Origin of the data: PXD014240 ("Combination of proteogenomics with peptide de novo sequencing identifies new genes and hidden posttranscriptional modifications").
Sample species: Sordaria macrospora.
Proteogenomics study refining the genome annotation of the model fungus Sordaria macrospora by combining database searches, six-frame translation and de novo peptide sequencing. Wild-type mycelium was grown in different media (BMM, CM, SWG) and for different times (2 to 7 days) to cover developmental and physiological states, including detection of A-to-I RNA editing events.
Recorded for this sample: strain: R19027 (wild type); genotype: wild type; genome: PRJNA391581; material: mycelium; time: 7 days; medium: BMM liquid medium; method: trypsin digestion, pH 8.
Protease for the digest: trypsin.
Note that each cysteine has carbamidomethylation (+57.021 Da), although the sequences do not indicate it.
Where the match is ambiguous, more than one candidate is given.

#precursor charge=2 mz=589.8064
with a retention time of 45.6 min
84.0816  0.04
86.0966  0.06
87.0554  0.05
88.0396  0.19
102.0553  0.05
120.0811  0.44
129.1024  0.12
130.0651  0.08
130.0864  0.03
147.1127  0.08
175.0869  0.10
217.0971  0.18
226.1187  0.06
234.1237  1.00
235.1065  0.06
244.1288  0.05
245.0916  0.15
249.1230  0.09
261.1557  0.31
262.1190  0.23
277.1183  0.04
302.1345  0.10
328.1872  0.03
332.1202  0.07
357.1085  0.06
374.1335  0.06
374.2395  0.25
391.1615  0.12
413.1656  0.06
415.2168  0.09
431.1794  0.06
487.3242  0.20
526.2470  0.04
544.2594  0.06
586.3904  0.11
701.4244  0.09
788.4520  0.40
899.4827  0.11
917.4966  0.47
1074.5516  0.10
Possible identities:
#1 NFESDVLLNK (prob. 99%)
Molecular formula: C52H83N13O18 | Calculated mass: 1177.5979 Da | Explained intensity: 85% | Protein: HECT-type E3 ubiquitin transferase (SMACR_06263, A0A8S8ZDN5) | Taxon: Sordaria macrospora | Neutral mass: 1177.598 Da | Order taken from the database: N1-F2
Annotated peaks: 147.1127 y1, 261.1557 y2, 374.2395 y3, 487.3242 y4, 586.3904 y5, 701.4244 y6, 788.4520 y7, 917.4966 y8, 262.1190 b2, 391.1615 b3, 129.1024 y1-H2O, 130.0864 y1-NH3, 244.1288 y2-NH3, 899.4827 y8-H2O, 245.0916 b2-NH3, 374.1335 b3-NH3, 87.0554 a1, 234.1237 a2, 249.1230 internal FE-CO, 277.1183 internal FE, 302.1345 internal SDV, 328.1872 internal DVL, 415.2168 internal SDVL, 431.1794 internal ESDV, 84.0816 imm K-NH3, 86.0966 imm L/I, 88.0396 imm D, 102.0553 imm E, 120.0811 imm F